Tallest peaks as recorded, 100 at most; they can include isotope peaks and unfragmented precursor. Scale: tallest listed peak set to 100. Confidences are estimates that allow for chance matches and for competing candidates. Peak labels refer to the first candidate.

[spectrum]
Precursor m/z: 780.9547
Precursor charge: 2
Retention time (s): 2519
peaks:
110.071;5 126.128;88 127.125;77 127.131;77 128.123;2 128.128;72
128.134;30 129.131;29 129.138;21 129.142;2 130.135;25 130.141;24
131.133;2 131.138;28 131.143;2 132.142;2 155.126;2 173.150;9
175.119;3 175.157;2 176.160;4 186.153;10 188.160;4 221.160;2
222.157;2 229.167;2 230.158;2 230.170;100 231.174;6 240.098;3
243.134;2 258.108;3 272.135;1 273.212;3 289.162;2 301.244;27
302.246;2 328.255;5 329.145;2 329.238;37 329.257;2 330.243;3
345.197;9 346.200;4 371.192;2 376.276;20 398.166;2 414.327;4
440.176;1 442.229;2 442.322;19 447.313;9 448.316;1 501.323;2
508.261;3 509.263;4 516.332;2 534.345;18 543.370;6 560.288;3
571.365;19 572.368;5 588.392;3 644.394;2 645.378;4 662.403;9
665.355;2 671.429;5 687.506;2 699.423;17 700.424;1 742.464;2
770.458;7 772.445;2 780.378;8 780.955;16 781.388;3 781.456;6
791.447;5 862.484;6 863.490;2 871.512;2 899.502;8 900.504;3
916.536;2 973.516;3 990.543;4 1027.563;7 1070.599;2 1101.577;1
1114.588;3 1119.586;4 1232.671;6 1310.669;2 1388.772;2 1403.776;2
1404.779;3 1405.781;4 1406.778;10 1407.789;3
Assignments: 376.276 y1 +K(tmt), 447.313 y2 +A, 534.345 y3 +S, 662.403 y4 +Q, 791.447 y5 +E, 862.484 y6 +A, 990.543 y7 +Q, 1119.586 y8 +E, 1232.671 y9 +L, 329.238 b1 +(tmt)-V, 442.322 b2 +L, 571.365 b3 +E, 699.423 b4 +Q, 770.458 b5 +A, 899.502 b6 +E, 1027.563 b7 +Q, 1114.588 b8 +S, 516.332 y3-H2O, 644.394 y4-H2O, 645.378 y4-NH3, 973.516 y7-NH3, 1101.577 y8-H2O, 301.244 a1, 414.327 a2, 543.370 a3, 671.429 a4, 742.464 a5, 871.512 a6, 772.445 parent-NH3^2, 780.955 parent^2, 240.098 int EQ-H2O, 243.134 int LE, 258.108 int EQ, 329.145 int EQA, 371.192 int LEQ, 442.229 int LEQA, 230.170 tag ion, 126.128 reporter ion, 127.125 reporter ion, 127.131 reporter ion, 128.123 reporter ion, 128.128 reporter ion, 128.134 reporter ion, 129.131 reporter ion, 129.138 reporter ion, 129.142 reporter ion, 130.135 reporter ion, 130.141 reporter ion, 131.133 reporter ion, 131.138 reporter ion, 131.143 reporter ion, 132.142 reporter ion isotope, 231.174 tag ion isotope, 302.246 a1 isotope, 330.243 b1 isotope, 448.316 y2 isotope, 572.368 b3 isotope, 700.424 b4 isotope, 781.456 parent^2 isotope, 863.490 y6 isotope, 900.504 b6 isotope
Interpretation: (tmt)-VLEQAEQSAK(tmt) (confidence 0.99)
Formula: C62[13C]8H119N15[15N]2O22
Calculated monoisotopic mass: 1559.8925 Da
Explained intensity: 87%
Bonds covered: 9 of 9
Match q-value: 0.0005
Order not fixed by the main ion series: none

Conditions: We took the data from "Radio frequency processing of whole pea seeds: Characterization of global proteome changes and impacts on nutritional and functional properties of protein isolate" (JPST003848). Organism(s): Lathyrus oleraceus subsp. oleraceus. Experimental condition: material: seed protein isolate. Digestion protease: trypsin. Run on Q Exactive, fragmented with HCD.